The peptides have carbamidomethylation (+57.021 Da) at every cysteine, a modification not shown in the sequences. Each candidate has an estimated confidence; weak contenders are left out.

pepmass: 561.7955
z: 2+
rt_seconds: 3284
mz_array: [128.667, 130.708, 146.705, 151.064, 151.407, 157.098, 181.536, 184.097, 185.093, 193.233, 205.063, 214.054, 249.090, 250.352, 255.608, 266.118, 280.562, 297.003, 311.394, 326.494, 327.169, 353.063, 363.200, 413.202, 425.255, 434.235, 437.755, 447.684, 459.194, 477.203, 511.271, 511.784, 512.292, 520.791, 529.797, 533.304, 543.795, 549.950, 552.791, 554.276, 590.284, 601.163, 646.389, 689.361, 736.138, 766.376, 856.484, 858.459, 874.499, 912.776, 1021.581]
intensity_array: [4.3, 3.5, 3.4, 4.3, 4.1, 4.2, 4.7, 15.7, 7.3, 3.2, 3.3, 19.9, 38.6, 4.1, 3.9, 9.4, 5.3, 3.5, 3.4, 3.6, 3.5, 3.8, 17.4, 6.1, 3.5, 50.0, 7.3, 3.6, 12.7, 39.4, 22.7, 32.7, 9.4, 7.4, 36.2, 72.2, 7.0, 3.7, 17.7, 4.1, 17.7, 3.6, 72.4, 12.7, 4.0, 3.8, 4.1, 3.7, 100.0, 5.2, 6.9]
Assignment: TM[Oxidation]K[Succinyl]IVASTR
Reliability: 99%
Molecular formula: C46H83N13O17S | Monoisotopic mass: 1121.5751 Da | Precursor mass error: +1.2 ppm | Share of listed intensity explained: 72% | From protein: ATP synthase subunit gamma, mitochondrial (ATP3, P38077) | Position in protein: 55-63 | Measured neutral mass: 1121.576 Da
Annotated peaks: b2-CH4SO+ at 185.093 | b2+ at 249.090 | y3+ at 363.200 | b3-CH4SO+ at 413.202 | y4+ at 434.235 | y7++ at 437.755 | b3-H2O+ at 459.194 | b3+ at 477.203 | y8++ at 511.271 | parent-CH4SO++ at 529.797 | y5+ at 533.304 | parent-H2O++ at 552.791 | b4+ at 590.284 | y6+ at 646.389 | b5+ at 689.361 | y7-H2O+ at 856.484 | y7+ at 874.499

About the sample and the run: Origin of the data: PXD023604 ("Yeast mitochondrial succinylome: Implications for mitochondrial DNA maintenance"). Source organism: Saccharomyces cerevisiae. Cleaved with trypsin. Spectra were recorded on LTQ Orbitrap Elite using HCD fragmentation.